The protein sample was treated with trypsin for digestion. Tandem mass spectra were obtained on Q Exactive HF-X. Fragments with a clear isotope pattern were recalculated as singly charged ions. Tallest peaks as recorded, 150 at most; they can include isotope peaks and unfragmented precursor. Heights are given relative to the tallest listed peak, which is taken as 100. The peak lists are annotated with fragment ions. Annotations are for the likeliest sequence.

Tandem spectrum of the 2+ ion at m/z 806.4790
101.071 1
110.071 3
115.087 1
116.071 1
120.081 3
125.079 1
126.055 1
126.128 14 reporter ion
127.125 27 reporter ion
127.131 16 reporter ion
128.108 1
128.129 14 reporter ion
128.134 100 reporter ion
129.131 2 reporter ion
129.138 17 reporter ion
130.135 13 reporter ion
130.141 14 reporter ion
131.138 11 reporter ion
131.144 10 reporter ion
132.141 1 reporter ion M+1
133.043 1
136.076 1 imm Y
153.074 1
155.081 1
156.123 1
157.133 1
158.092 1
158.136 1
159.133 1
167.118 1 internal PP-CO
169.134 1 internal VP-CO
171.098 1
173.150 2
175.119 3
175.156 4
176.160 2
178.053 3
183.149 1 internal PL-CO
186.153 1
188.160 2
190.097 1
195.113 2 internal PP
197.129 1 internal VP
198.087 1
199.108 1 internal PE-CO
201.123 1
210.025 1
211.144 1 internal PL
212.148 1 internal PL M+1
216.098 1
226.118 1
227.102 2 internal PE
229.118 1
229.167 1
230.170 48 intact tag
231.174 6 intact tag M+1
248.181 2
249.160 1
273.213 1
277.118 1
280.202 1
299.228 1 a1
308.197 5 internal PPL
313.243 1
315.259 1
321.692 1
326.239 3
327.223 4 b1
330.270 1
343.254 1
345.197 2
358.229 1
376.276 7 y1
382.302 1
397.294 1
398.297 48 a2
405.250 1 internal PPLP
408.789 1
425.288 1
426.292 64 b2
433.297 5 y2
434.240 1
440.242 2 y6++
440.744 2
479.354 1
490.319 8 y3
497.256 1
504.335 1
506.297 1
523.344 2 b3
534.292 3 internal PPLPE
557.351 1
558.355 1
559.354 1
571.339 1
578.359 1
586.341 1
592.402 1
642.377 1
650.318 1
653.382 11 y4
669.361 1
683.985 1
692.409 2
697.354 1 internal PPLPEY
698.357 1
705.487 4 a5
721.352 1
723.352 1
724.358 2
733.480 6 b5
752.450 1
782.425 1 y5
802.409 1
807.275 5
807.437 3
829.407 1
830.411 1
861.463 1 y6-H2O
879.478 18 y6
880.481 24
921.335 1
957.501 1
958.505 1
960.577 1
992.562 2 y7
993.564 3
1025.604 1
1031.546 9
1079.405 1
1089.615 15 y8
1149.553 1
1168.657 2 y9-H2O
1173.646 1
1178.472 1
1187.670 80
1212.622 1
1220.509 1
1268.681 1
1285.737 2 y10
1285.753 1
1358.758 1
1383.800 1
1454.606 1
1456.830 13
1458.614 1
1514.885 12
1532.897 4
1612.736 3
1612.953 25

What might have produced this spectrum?
[+229.1629]-PVPPLPEYGGK[+229.1629]
P(correct): 99%
Also possible: none in contention

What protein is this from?
ATP synthase peripheral stalk subunit b, mitochondrial (ATP5PB, P24539), residues 43 to 53.

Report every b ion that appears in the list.
b1, b2, b3 and b5.